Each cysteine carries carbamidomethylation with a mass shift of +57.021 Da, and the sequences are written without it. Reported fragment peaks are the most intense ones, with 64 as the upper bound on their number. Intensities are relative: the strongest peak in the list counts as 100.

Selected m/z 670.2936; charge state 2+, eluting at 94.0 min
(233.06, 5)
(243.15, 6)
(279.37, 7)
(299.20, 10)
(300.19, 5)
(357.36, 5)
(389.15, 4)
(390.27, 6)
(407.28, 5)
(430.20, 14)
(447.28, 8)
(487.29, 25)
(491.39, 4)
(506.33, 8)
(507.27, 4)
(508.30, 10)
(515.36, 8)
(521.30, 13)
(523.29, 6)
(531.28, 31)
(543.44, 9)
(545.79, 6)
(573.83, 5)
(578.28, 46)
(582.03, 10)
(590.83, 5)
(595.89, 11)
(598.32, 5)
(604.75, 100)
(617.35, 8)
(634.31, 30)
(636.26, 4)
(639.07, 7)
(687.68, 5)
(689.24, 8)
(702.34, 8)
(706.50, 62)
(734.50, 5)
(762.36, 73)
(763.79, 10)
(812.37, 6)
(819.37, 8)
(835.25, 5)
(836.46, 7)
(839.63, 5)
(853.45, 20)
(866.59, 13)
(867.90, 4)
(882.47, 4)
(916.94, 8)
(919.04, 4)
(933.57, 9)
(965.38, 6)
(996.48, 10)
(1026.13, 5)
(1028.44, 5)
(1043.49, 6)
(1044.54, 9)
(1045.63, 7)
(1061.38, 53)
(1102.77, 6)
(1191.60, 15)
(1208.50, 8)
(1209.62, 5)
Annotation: 279.37 y2 +FL, 407.28 y3 +Q, 521.30 y4 +N, 578.28 y5 +G, 706.50 y6 +Q, 853.45 y7 +F, 487.29 b3 +YYC, 634.31 b4 +F, 762.36 b5 +Q, 819.37 b6 +G, 933.57 b7 +N, 1061.38 b8 +Q, 1208.50 b9 +F, 390.27 y3-NH3, 836.46 y7-NH3, 996.48 y8-NH3, 1043.49 b8-H2O, 1044.54 b8-NH3, 1191.60 b9-NH3, 299.20 a2, 1045.63 b8-NH3 M+1, 1209.62 b9 M+1
Top candidate: YYCFQGNQFL 0.99
Mods: only the fixed ones
Chemical formula: C63H82N14O17S
Calculated mass: 1338.5703 Da
Precursor error: +1.7 ppm
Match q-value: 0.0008
Organism: Homo sapiens
Order not shown by the fragments: Y1-C3

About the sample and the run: Source species: Homo sapiens. Conditions of this sample: material: blood plasma, immunodepleted of 14 abundant proteins. Cleavage enzyme: trypsin. Peptides were fragmented with CID and the spectra were recorded on LTQ Orbitrap Elite. Low-resolution MS/MS; allow 0.5 m/z on fragment masses.